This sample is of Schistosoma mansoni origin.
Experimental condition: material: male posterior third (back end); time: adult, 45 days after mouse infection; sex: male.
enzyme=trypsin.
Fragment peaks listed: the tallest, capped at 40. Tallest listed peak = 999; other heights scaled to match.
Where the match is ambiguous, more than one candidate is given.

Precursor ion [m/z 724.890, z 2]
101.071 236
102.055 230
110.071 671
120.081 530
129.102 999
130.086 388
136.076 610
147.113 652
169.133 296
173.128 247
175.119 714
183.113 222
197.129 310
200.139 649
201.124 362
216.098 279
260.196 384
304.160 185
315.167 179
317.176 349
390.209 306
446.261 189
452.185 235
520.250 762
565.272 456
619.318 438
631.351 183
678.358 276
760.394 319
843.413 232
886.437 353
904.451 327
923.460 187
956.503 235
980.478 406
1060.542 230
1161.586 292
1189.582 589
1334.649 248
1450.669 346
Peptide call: RFTDVPSTVGELK (confidence 99%)
Modified residues: none
Chemical formula: C64H105N17O21
Calculated monoisotopic mass: 1447.7671 Da
Intensity explained: 42%
Backbone bonds with an ion: 7 of 12
Fragment assignments:
129.10  y1-18
520.25  b4
147.11  y1
1189.58  b11
120.08  F immonium
619.32  b5
130.09  y1-17
260.20  y2
886.44  b8-18
904.45  b8
1161.59  a11
1060.54  b10
102.06  E immonium
446.26  y4